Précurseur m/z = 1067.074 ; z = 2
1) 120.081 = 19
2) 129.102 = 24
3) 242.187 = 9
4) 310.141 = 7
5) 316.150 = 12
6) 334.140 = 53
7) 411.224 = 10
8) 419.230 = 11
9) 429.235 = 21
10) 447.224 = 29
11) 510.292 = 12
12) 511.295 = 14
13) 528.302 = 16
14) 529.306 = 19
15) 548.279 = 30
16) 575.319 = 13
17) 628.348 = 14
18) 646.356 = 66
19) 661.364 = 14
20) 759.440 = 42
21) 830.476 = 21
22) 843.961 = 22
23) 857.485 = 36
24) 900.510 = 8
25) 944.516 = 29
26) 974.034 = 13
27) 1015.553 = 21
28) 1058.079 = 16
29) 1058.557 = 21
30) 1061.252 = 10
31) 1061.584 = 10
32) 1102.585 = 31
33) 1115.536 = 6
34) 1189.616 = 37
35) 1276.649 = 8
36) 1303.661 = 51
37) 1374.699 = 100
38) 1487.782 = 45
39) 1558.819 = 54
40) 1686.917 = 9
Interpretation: ADFLKAIANSSASPVISAQSR
Estimated probability: 0.99
Not ruled out: none close
Intensity explained: 82%
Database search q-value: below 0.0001
Organism: Akkermansia muciniphila
Precursor neutral mass: 2132.133 Da
Annotated peaks:
1) 120.081 = 19 <F immonium>
2) 129.102 = 24 <?>
3) 242.187 = 9 <int. LK>
4) 310.141 = 7 <?>
5) 316.150 = 12 <?>
6) 334.140 = 53 <b3>
7) 411.224 = 10 <?>
8) 419.230 = 11 <a4>
9) 429.235 = 21 <?>
10) 447.224 = 29 <b4>
11) 510.292 = 12 <?>
12) 511.295 = 14 <?>
13) 528.302 = 16 <?>
14) 529.306 = 19 <?>
15) 548.279 = 30 <y5>
16) 575.319 = 13 <b5>
17) 628.348 = 14 <b6-H2O>
18) 646.356 = 66 <b6>
19) 661.364 = 14 <y6>
20) 759.440 = 42 <b7>
21) 830.476 = 21 <b8>
22) 843.961 = 22 <y17^2+>
23) 857.485 = 36 <y8>
24) 900.510 = 8 <y18^2+>
25) 944.516 = 29 <b9>
26) 974.034 = 13 <y19^2+>
27) 1015.553 = 21 <y10>
28) 1058.079 = 16 <?>
29) 1058.557 = 21 <prec-NH3^2+>
30) 1061.252 = 10 <?>
31) 1061.584 = 10 <?>
32) 1102.585 = 31 <y11>
33) 1115.536 = 6 <?>
34) 1189.616 = 37 <b12>
35) 1276.649 = 8 <b13>
36) 1303.661 = 51 <y13>
37) 1374.699 = 100 <y14>
38) 1487.782 = 45 <y15>
39) 1558.819 = 54 <y16>
40) 1686.917 = 9 <y17>

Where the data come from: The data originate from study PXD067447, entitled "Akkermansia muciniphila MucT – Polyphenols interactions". Species of origin: Akkermansia muciniphila ATCC BAA-835. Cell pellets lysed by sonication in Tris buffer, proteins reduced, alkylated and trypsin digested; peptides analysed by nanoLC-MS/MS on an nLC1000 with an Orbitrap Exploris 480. The sample: strain: MucT (ATCC BAA-835); material: cells; medium: basal medium; treatment: vehicle control; time: 12 h. The proteins were cleaved with trypsin. The spectra come from Orbitrap Exploris 480, and fragmentation was by HCD.